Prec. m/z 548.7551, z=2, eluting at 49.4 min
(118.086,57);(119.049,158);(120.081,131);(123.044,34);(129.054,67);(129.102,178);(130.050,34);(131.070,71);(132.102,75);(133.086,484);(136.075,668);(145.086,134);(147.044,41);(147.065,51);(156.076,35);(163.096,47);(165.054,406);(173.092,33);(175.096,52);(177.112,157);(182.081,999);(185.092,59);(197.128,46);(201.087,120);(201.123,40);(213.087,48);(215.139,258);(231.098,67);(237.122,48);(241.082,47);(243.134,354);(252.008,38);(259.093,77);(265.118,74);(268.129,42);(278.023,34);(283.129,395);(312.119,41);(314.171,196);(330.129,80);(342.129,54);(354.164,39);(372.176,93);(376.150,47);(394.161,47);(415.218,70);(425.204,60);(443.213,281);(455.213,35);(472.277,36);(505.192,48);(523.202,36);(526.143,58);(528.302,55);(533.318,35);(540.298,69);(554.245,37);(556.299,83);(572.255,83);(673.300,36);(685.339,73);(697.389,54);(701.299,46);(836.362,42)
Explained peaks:
* 182.081 = y1 +Y
* 283.129 = y2 +T
* 243.134 = b2 +LE
* 314.171 = b3 +A
* 443.213 = b4 +E
* 556.299 = b5 +I
* 685.339 = b6 +E
* 265.118 = y2-H2O
* 394.161 = y3-H2O
* 523.202 = y4-H2O
* 836.362 = y7-H2O
* 425.204 = b4-H2O
* 215.139 = a2
* 415.218 = a4
* 528.302 = a5
* 173.092 = internal EA-CO
* 201.087 = internal EA
* 213.087 = internal ET-H2O
* 231.098 = internal ET
* 241.082 = internal EE-H2O
* 259.093 = internal EE
* 312.119 = internal EAE-H2O
* 330.129 = internal EAE
* 354.164 = internal EIE-H2O
* 372.176 = internal EIE
* 136.075 = imm. Y
Proposed sequence: LEAEIEETY (0.99)
Mods: none
Calculated monoisotopic mass: 1095.4972 Da
Mass error: -1.4 ppm
Bonds covered: 7 of 8
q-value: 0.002
Protein's organism: Homo sapiens
Measured neutral mass: 1095.496 Da

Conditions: The sample was prepared from Homo sapiens. Recorded for this sample: strain: LP-1; material: cell line MHC class I immunopeptides; extract: 20% acetonitrile C18 elution. The analysis was done without digesting the sample with a protease. Instrument = Q Exactive; fragmentation = HCD.